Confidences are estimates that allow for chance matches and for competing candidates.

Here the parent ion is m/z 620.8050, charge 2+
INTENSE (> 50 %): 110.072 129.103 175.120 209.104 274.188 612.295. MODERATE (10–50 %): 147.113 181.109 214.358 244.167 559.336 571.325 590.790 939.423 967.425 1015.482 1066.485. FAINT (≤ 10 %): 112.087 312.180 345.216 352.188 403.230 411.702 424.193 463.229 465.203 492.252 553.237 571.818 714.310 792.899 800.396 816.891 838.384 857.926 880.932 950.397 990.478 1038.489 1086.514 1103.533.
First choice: HASQEEREVR
Chance of being right: 99%
Not ruled out: n/a
Elemental formula: C49H81N19O19
Theoretical neutral mass: 1239.5956 Da
Precursor error: -0.1 ppm
Explained intensity: 71%
Species: Mus musculus
Observed mass: 1239.595 Da
Order not fixed by the main ion series: S3-Q4
Marked peaks: {"175.120": "y1", "274.188": "y2", "403.230": "y3", "559.336": "y4", "1103.533": "y9", "209.104": "b2", "424.193": "b4", "553.237": "b5", "838.384": "b7", "967.425": "b8", "1066.485": "b9", "800.396": "y6-17", "1015.482": "y8-17", "1086.514": "y9-17", "950.397": "b8-17", "181.109": "a2", "612.295": "precursor-17^2", "110.072": "Imm-H", "112.087": "Imm-R-17"}

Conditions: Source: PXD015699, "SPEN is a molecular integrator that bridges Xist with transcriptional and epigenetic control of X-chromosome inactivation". Organism(s): Mus musculus. Sample conditions: material: nuclear extract; extract: GFP-trap immunoprecipitate. The proteins underwent trypsin digestion. Spectra were acquired by HCD fragmentation; the instrument was Q Exactive HF-X.